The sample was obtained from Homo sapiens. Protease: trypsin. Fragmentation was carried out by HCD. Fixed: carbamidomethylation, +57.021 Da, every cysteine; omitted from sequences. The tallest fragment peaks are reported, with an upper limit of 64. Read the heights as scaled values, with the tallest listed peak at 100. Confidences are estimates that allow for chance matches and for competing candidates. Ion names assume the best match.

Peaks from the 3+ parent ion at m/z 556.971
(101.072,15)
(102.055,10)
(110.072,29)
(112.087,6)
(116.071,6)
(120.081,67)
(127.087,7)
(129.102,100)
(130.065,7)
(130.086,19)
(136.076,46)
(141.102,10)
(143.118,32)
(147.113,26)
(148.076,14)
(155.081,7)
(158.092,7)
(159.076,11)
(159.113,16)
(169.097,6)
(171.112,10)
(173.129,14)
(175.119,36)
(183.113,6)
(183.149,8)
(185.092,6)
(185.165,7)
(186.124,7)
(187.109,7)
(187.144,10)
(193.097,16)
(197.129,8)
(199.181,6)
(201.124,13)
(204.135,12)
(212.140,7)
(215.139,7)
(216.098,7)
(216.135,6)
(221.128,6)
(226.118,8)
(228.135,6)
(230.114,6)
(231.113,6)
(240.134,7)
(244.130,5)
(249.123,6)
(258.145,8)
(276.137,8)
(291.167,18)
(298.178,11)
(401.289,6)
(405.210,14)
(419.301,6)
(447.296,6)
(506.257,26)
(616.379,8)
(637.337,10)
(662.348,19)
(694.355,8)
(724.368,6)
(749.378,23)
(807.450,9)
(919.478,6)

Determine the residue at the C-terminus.
K, that is, lysine.

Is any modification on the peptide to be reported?
Yes. Reportable: oxidation on M1.

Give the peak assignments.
[(147.113, "y1 +K"), (204.135, "y2 +G"), (291.167, "y3 +S"), (405.210, "y4 +N"), (506.257, "y5 +T"), (662.348, "y7 +GV"), (749.378, "y8 +S"), (919.478, "y10 +GI"), (276.137, "b2 +M(+15.99)K"), (637.337, "b5 +TFI"), (807.450, "b7 +IG"), (129.102, "y1-H2O"), (130.086, "y1-NH3"), (186.124, "y2-H2O"), (187.109, "y2-NH3"), (212.140, "b2-CH4SO"), (226.118, "internal SGV-H2O"), (240.134, "internal GIS-H2O"), (244.130, "internal SGV"), (258.145, "internal GIS"), (120.081, "Imm-F")]

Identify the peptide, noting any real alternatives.
* M(+15.99)KTFIIGISGVTNSGK (99%)